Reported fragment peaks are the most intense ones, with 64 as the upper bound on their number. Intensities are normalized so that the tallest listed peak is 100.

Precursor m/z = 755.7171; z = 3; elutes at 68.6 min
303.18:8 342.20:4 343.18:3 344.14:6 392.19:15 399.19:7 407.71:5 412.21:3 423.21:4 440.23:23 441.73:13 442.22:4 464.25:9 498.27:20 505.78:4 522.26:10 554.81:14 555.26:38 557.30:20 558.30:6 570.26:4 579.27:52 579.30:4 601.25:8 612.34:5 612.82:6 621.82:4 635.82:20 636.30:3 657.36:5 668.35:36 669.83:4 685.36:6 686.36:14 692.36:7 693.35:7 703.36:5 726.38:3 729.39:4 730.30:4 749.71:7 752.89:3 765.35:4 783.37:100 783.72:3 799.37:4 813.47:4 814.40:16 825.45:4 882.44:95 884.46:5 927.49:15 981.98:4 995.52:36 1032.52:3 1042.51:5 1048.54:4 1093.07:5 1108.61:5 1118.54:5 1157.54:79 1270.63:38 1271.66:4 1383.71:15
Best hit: [+57.0215]-NRLQQELDDLTVDLDHQR 20%; [+57.0215]-NRLQQELDDTLVDLDHQR 10%; another sequence or form 70%
The order of two neighbouring residues is in doubt.
Precursor neutral mass: 2264.129 Da
Identified fragments (best match):
303.18 → y2+
440.23 → y3+
555.26 → y4+
668.35 → y5+
783.37 → y6+
392.19 → y6++
882.44 → y7+
441.73 → y7++
981.98 → b16++
423.21 → y3-NH3+
749.71 → precursor-H2O+++

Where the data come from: Sampled organism(s): Homo sapiens. Protein digestion was performed with trypsin.